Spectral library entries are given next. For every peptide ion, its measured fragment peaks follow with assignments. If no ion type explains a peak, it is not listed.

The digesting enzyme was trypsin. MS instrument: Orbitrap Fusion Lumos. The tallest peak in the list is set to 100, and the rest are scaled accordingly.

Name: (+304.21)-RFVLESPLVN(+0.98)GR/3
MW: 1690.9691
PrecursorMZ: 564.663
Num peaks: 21
175.119 11 y_1
215.113 6 y_2-17
232.140 100 y_2
305.215 6 cleaved tag
330.138 11 y_3-17
347.166 33 y_3
446.234 9 y_4
475.291 12 b_5^2
475.794 13 b_5^2 M+1
518.808 14 b_6^2
567.334 8 b_7^2
591.355 12 b_2-17
623.875 18 b_8^2
656.371 12 y_6
673.411 6 b_9^2
673.912 7 b_9^2 M+1
690.425 9 b_3-17
730.922 12 b_10^2
731.423 17 b_10^2 M+1
743.400 14 y_7
872.443 6 y_8
Confidence: high

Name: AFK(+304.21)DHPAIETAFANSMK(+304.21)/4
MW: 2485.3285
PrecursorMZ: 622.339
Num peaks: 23
120.081 38 Imm-F
202.082 4 internal NS
305.214 6 cleaved tag
411.223 5 internal PAIE
451.319 100 y_1
452.254 14 b_5^2
500.780 8 b_6^2
536.298 31 b_7^2
582.360 35 y_2
592.840 33 b_8^2
657.361 34 b_9^2
669.391 22 y_3
698.880 47 b_10-18^2
707.886 29 b_10^2
734.398 43 b_11-18^2
743.403 51 b_11^2
766.440 11 b_4
783.433 8 y_4
816.936 20 b_12^2
852.457 7 b_13^2
852.957 9 b_13^2 M+1
875.504 6 a_5
903.500 20 b_5
Confidence: high

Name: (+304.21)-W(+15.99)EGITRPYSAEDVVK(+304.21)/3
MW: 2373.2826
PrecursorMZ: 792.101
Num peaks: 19
305.214 17 cleaved tag
451.319 74 y_1
474.272 9 y_6-17^2
507.289 18 b_1
532.294 15 b_6^2
550.387 34 y_2
636.331 13 b_2
649.456 30 y_3
693.349 12 b_3
805.907 10 b_11^2
806.434 24 b_4
863.421 100 b_12^2
869.985 33 y_13^2
912.956 26 b_13^2
934.506 14 y_14^2
962.489 24 b_14^2
1311.703 18 y_9
1725.847 27 b_12
1923.973 23 b_14
Confidence: fairly high